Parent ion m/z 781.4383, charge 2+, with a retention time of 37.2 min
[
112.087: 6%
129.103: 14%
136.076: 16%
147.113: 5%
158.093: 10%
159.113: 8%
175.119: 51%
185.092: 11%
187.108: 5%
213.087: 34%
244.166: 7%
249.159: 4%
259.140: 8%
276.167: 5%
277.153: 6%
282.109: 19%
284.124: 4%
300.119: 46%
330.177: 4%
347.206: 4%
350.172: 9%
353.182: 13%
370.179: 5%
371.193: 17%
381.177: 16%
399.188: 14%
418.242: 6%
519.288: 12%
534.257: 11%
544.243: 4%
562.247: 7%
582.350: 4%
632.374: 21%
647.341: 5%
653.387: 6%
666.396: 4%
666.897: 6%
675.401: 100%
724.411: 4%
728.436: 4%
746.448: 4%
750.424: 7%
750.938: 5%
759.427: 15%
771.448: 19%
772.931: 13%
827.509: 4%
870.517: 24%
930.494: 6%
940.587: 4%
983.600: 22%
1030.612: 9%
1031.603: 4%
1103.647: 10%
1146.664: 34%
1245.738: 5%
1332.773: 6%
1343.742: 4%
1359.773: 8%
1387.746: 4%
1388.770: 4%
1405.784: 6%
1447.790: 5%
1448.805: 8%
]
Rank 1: PDSVYLVRITAATR
Assignment confidence: 0.99
PTMs: none; Molecular formula: C69H116N20O21; Precursor error: -0.2 ppm
Fragment assignments:
y1	175.119
y2	276.167
y3	347.206
y4	418.242
y5	519.288
y6	632.374
y10++	582.350
y12++	675.401
b2	213.087
b3	300.119
b4	399.188
b5	562.247
b8	930.494
b13	1387.746
y1-NH3	158.093
y2-NH3	259.140
y3-NH3	330.177
y7-NH3	771.448
y8-NH3	870.517
y9-NH3	983.600
y10-NH3	1146.664
y11-NH3	1245.738
y12-NH3	1332.773
y12-H2O++	666.396
y13-NH3	1447.790
b3-H2O	282.109
b4-H2O	381.177
b5-H2O	544.243
a2	185.092
a4	371.193
a5	534.257
a13	1359.773
parent-NH3++	772.931
int(SV-CO)	159.113
int(SV)	187.108
int(YL-CO)	249.159
int(YL)	277.153
int(SVY)	350.172
Imm-R-NH3	112.087
Imm-Y	136.076
y12-H2O++ iso1	666.897
y13-NH3 iso1	1448.805

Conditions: Experimental condition: run type: standard. Peptides were fragmented with HCD. These are synthetic peptides, not a digest.